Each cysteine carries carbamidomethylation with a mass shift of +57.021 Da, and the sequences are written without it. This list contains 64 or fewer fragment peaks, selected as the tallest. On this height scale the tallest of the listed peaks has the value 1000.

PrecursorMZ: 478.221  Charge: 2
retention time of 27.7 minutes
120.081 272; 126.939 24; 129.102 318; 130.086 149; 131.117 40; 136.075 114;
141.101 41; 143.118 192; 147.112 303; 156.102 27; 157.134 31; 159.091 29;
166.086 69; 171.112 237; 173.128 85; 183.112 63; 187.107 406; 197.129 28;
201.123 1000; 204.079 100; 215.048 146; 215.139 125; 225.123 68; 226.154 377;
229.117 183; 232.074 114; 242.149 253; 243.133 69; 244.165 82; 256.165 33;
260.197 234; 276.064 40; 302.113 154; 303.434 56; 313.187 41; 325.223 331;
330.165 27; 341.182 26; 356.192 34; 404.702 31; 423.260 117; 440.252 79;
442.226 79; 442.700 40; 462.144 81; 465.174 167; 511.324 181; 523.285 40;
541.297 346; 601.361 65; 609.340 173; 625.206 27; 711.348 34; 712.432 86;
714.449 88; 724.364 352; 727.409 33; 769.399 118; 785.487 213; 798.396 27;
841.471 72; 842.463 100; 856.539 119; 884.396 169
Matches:
- ACDWYLK, probability 99%
Elemental formula: C44H62N10O12S; Explained intensity: 28%; Backbone bonds with an ion: 6 of 6; Observed mass: 954.427 Da; Stretches of unproven order: none
Labelled peaks: 129.10 is y1-H2O; 130.09 is y1-NH3; 136.08 is immonium Y; 147.11 is y1; 159.09 is immonium W; 204.08 is a2; 232.07 is b2; 260.20 is y2; 423.26 is y3; 442.70 is y6++; 462.14 is internal CDW; 465.17 is internal DWY; 609.34 is y4; 625.21 is internal CDWY; 724.36 is y5; 884.40 is y6

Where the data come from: Digestion of the proteins employed trypsin. Acquired with HCD fragmentation.